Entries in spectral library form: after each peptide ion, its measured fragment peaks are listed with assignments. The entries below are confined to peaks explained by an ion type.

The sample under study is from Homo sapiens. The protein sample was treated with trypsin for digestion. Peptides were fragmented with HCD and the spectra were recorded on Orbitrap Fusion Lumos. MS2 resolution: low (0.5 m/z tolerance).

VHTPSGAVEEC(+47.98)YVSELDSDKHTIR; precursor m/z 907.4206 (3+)
175.12 22 y1
209.21 11 a2
237.21 100 b2
288.18 10 y2
320.29 12 b3-H2O
338.22 79 b3
389.32 18 y3
428.76 9 y7++
486.41 34 y8++
526.42 24 y4
527.35 10 y4 13C
542.83 17 y9++
651.07 86 y11++
654.49 24 y5
655.42 10 y5 13C
700.54 35 y12++
749.52 10 b8
769.51 11 y6
782.03 21 y13++
856.56 27 y7
901.68 27 precursor-H2O+++
971.55 27 y8
972.60 12 y8 13C
1007.57 12 b10
1084.66 25 y9
1085.66 16 y9 13C
1140.53 8 b11-H2O
1192.37 58 y21++
1213.77 22 y10
1214.71 8 y10 13C
1242.97 38 y22++
1300.76 63 y11
1301.80 32 y11 13C
1303.61 10 b12-H2O
1399.84 23 y12
1400.77 10 y12 13C
1562.87 8 y13
Certainty: very likely